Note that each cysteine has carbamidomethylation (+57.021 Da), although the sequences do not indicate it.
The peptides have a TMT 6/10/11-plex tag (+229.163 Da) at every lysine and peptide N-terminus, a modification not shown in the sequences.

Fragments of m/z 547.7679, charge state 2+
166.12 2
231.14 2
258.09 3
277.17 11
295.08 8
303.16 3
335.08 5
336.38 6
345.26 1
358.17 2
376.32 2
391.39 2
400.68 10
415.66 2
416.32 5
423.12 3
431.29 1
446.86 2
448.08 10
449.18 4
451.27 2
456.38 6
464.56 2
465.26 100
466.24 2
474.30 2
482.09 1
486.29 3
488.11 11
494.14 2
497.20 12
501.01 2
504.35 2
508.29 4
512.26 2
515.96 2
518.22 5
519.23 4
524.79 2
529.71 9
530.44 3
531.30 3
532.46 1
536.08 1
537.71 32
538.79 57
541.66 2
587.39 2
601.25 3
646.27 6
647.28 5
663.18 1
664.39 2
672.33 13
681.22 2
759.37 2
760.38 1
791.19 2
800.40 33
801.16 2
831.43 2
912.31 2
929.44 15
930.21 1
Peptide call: QQDAQEF - secure, 99%
Calculated mass: 1093.5243 Da
Precursor error: -2.8 ppm
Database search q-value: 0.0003
Measured neutral mass: 1093.521 Da
Termini: one end was not made by the enzyme
Order taken from the database: Q1-Q2
Fragment assignments:
166.12  y1 +F
295.08  y2 +E
423.12  y3 +Q
494.14  y4 +A
486.29  b2 +QQ
601.25  b3 +D
672.33  b4 +A
800.40  b5 +Q
929.44  b6 +E
277.17  y2-H2O
538.79  parent-H2O++

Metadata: This one is from Rattus norvegicus. Experimental condition: strain: Han Wistar (RjHan:WI); time: 12 weeks on diet; diet: CDAA and CSAA animals mixed in one TMT plex. Enzyme used for proteolysis: trypsin. Tandem mass spectra were obtained on Orbitrap Fusion Lumos by means of CID fragmentation. Expect fragment mass errors of up to 0.5 m/z.